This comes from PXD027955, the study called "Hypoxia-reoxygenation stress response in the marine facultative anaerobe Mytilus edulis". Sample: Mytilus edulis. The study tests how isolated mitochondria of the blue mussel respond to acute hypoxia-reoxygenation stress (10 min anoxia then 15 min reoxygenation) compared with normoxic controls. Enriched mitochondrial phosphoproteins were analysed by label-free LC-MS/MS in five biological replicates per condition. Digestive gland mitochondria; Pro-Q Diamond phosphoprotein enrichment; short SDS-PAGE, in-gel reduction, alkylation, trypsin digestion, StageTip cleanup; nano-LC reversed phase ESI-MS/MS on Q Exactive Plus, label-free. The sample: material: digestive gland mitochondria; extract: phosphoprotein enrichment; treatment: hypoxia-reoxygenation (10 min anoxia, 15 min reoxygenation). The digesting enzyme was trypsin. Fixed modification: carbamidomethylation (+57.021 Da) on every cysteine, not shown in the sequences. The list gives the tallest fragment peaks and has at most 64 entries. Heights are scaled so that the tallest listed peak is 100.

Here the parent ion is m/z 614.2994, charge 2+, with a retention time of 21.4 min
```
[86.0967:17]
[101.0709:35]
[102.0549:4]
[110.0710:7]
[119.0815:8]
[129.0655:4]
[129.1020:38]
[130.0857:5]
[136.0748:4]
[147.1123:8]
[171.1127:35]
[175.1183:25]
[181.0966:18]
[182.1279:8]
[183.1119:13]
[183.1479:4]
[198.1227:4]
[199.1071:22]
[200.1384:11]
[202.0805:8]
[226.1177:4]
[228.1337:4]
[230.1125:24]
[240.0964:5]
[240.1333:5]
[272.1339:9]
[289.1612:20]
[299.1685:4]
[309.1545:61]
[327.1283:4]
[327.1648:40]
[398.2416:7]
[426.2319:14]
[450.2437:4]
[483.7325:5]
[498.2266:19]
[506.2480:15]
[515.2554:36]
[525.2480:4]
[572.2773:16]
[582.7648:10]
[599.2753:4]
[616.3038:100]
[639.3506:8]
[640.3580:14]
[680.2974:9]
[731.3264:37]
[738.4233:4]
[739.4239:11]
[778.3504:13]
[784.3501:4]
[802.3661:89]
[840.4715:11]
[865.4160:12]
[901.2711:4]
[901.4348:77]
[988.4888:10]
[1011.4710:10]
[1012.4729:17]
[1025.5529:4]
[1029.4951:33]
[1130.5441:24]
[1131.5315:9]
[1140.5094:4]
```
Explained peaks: 101.0709: Q immonium | 102.0549: E immonium | 171.1127: a2 | 175.1183: y1 | 181.0966: b2-H2O | 199.1071: b2 | 200.1384: int. QV-CO | 228.1337: int. QV | 230.1125: int. TQ | 272.1339: y2-NH3 | 289.1612: y2 | 299.1685: a3 | 309.1545: b3-H2O | 327.1648: b3 | 398.2416: a4 | 426.2319: b4 | 498.2266: y4-NH3 | 506.2480: y9-H2O++ | 515.2554: y4 | 599.2753: y5-NH3 | 616.3038: y5 | 731.3264: y6 | 784.3501: y7-H2O | 802.3661: y7 | 901.4348: y8 | 1012.4729: y9-NH3 | 1029.4951: y9 | 1130.5441: y10
Suggested sequence: PTQVADTPENR
Confidence in the match: 0.99
Elemental formula: C50H82N16O20; Calculated mass: 1226.5891 Da; Mass error: -4.0 ppm; Matched intensity: 72%; Backbone bonds with an ion: 9 of 10; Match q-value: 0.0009; From protein: LIM and SH3 domain protein Lasp,LIM zinc-binding domain-containing Nebulette,LIM and SH3 domain protein 1 (MEDL_34503, A0A8S3SQT2); Position in protein: 62-72; Precursor neutral mass: 1226.584 Da; Order taken from the database: P8-E9